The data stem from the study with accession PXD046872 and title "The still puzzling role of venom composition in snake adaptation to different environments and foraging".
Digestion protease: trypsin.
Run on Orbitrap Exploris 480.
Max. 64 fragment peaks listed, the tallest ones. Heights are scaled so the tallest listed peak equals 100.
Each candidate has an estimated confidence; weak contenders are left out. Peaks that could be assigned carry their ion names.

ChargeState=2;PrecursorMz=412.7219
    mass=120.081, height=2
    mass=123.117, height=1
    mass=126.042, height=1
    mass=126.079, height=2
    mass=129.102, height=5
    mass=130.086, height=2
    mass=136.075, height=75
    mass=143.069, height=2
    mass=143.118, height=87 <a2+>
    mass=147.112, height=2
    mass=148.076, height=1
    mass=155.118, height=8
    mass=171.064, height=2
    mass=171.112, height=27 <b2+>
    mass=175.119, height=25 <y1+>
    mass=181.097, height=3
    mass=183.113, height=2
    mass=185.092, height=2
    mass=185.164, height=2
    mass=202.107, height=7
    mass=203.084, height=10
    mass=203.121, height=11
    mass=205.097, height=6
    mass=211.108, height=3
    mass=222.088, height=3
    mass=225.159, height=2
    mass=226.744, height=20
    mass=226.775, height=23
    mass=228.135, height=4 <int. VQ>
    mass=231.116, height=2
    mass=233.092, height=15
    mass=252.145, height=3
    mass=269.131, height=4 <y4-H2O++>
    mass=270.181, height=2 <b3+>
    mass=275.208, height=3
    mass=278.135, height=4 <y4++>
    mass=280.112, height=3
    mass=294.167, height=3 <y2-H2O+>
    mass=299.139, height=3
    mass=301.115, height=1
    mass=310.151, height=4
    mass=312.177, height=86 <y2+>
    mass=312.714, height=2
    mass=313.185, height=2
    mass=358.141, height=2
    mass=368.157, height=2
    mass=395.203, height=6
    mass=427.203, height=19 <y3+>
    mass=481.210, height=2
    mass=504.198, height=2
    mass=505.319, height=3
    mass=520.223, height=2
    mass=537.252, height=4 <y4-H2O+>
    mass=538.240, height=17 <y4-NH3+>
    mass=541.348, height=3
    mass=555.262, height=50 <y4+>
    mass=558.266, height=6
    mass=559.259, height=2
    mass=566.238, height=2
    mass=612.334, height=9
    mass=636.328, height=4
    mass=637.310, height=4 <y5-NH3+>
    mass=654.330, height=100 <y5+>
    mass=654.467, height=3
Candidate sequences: {"GIVQDHR": 0.98}
Mods: none; Matched intensity: 61%; Bond coverage: 5 of 6; Measured neutral mass: 823.429 Da